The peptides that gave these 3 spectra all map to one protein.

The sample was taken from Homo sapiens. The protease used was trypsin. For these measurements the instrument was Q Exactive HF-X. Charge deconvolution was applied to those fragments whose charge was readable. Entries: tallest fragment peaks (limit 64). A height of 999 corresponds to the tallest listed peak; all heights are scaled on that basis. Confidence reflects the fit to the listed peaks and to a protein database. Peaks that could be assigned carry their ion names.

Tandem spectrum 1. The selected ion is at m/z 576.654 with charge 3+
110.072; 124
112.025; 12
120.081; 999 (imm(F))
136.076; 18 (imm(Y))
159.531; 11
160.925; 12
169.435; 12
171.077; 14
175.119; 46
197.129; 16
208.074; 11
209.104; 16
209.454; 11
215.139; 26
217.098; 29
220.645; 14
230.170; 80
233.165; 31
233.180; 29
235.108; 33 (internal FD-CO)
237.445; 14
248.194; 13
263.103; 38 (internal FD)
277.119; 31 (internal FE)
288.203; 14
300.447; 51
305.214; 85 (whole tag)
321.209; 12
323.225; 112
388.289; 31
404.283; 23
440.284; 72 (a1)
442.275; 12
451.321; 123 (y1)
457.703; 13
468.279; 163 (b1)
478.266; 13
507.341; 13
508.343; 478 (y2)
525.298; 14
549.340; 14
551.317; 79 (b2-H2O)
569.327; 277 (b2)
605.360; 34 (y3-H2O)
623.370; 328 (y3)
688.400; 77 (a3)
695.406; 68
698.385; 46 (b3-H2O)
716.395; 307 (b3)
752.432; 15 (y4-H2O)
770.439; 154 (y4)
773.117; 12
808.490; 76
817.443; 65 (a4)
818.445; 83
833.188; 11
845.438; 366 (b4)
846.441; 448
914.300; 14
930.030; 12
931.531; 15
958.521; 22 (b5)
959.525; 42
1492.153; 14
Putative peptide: [TMTpro]-YTFEIFDGK[TMTpro]
Probability: 99%

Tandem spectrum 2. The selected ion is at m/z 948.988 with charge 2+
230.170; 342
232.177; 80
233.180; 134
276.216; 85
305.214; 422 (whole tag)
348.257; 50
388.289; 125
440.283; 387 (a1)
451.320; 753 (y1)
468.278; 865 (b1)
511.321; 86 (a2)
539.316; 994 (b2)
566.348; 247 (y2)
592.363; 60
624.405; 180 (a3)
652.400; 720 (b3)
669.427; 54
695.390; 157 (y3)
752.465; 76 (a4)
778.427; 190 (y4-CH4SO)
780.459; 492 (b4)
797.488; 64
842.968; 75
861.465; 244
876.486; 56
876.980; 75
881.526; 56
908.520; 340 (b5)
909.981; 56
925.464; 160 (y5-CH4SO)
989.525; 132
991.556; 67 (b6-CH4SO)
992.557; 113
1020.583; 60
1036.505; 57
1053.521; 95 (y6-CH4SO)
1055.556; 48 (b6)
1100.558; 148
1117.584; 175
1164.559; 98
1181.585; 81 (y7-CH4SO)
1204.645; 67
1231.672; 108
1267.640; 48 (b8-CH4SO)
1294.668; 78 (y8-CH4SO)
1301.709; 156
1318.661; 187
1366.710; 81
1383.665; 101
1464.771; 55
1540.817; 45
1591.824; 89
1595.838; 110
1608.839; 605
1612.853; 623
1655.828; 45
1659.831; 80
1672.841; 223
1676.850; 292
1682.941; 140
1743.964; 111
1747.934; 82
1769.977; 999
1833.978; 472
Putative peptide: [TMTpro]-YAIQQM[Oxidation]M[Oxidation]EDK[TMTpro]
Probability: 99%

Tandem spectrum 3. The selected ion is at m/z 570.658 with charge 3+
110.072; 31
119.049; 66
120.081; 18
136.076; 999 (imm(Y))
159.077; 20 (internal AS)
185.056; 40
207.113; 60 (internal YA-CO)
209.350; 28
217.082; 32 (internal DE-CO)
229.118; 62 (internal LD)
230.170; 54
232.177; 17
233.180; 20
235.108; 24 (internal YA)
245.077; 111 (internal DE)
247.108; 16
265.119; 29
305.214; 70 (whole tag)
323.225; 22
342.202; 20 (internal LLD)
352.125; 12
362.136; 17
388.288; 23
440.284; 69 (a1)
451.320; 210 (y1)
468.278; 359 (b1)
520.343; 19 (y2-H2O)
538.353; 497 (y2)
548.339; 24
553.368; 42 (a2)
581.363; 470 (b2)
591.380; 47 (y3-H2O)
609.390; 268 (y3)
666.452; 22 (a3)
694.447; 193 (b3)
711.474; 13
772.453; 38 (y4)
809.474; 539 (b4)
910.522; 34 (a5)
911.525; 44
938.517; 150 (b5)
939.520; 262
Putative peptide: [TMTpro]-YLLDEYASK[TMTpro]
Probability: 99%

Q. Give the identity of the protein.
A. Myomesin-2 (MYOM2, P54296).

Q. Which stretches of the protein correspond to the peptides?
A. YLLDEYASK (27-35), YAIQQMMEDK (129-138), YTFEIFDGK (1301-1309).

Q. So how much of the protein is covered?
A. 2% (28 of 1465 residues).